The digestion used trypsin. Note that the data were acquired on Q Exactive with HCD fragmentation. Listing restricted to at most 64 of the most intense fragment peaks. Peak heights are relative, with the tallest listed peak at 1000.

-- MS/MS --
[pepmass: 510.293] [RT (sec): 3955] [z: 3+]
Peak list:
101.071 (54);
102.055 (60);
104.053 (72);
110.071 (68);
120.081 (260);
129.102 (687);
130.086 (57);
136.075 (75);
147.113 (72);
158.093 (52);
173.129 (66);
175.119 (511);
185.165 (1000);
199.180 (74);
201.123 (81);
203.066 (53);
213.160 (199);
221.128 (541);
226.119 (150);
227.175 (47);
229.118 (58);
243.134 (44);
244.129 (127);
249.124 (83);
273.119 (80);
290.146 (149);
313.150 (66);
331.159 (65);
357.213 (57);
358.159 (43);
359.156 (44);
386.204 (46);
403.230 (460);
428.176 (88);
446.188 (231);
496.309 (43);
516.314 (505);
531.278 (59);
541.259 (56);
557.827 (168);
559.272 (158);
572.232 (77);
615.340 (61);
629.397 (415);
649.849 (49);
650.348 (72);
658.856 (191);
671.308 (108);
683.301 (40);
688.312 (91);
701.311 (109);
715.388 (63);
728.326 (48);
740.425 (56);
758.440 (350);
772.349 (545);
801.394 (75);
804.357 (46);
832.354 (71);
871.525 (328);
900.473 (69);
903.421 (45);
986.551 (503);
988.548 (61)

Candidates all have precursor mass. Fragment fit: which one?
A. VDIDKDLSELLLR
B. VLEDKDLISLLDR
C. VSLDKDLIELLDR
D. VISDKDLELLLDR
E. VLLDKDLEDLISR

It's D: VISDKDLELLLDR.

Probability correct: 99%
Peak annotations: 185.17 a_2, 175.12 y_1, 516.31 y_4, 986.55 y_8, 403.23 y_3, 629.40 y_5, 758.44 y_6, 871.53 y_7, 446.19 int(SDKD), 213.16 b_2, 658.86 y_11 2+, 557.83 y_9 2+, 290.15 y_2, 244.13 int(DK), 201.12 int(IS), 273.12 y_2-NH3, 199.18 int(LL-CO), 650.35 y_11-NH3 2+, 900.47 b_8, 173.13 int(IS-CO), 313.15 int(SDK-H2O), 331.16 int(SDK), 615.34 y_10 2+, 102.06 imm(E), 229.12 int(DL), 357.21 int(KDL), 740.43 y_6-H2O, 203.07 int(SD), 158.09 y_1-NH3, 649.85 y_11-H2O 2+, 227.18 int(LL), 386.20 y_3-NH3, 243.13 int(LE), 359.16 int(DKD), 358.16 int(DLE)